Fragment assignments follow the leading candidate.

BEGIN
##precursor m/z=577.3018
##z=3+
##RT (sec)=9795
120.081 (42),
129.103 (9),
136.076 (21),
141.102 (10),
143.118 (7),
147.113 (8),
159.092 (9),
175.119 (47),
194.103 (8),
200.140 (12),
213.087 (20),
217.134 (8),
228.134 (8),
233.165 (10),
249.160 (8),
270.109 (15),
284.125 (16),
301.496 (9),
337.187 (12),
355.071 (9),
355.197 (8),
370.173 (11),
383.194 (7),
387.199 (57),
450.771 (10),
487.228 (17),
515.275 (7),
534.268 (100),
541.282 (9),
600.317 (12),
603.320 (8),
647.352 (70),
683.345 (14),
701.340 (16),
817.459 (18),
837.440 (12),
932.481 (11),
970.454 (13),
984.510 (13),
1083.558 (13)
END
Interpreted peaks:
175.119 y1+
387.199 y3+
194.103 y3++
534.268 y4+
647.352 y5+
817.459 y7+
932.481 y8+
515.275 y9++
487.228 b3+
600.317 b4+
970.454 b8+
1083.558 b9+
370.173 y3-NH3+
284.125 b2-NH3+
683.345 b5-H2O+
213.087 int. PD
270.109 int. PDG
383.194 int. PDGL
120.081 Imm-F
159.092 Imm-W
Best match: DK[Carbamidomethyl]WLTPDGLIFPDR [uncertain, 55%]; alternatively [Carbamidomethyl]-DKWLTPDGLIFPDR [outside chance, 15%]; alternatively none of these [outside chance, 30%]
Measured neutral mass: 1728.884 Da

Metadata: Sample conditions: organism: Gallus gallus; fraction: high-pH fraction 7. The peptides come from proteins digested with trypsin. Instrument used: Q Exactive. Fragmentation used: HCD.